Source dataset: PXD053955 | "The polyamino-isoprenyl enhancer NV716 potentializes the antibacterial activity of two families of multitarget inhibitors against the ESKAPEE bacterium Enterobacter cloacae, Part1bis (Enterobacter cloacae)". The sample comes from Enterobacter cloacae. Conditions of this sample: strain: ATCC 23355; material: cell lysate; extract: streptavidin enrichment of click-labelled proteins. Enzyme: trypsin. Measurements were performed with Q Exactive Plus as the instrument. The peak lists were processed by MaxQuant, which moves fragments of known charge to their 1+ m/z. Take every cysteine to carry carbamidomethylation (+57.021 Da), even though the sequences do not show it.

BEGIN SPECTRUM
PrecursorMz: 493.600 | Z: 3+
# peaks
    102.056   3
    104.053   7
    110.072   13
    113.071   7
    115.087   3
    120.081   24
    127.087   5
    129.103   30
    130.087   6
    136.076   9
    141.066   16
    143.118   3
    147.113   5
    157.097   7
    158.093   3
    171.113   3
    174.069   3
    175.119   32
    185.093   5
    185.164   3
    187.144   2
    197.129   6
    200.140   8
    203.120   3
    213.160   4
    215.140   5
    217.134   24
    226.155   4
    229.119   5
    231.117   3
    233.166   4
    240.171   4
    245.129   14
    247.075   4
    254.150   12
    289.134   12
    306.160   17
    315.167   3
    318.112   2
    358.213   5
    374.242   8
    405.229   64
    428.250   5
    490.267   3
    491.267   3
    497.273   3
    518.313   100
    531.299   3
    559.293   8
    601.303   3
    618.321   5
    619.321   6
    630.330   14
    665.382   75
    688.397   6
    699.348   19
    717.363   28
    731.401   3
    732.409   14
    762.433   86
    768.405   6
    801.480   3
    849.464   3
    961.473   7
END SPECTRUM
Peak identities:
ion	m/z
y1	175.12
y2	306.16
y3	405.23
y3 2+	203.12
y4	518.31
y5	665.38
y6	762.43
y7	849.46
b2	200.14
b4	428.25
b5	559.29
b6	630.33
b7	717.36
y1-NH3	158.09
y2-NH3	289.13
b7-H2O	699.35
a5	531.30
int SP-CO	157.10
int SP	185.09
int IV-CO	185.16
int IV	213.16
int PF-CO	217.13
int ID	229.12
int VM	231.12
int PF	245.13
int DM	247.08
int DMA	318.11
int PFI	358.21
int FIVM	491.27
imm. M	104.05
imm. F	120.08
Putative IDs:
#1 AKIDMASPFIVMR	high, 98%
Mods: none; Bond coverage: 10 of 12; Protein match: Glutamine--tRNA ligase (glnS, A0ABD0BRV9); Location: 175-187; Observed mass: 1477.778 Da; Order not fixed by the main ion series: A1-K2, I3-D4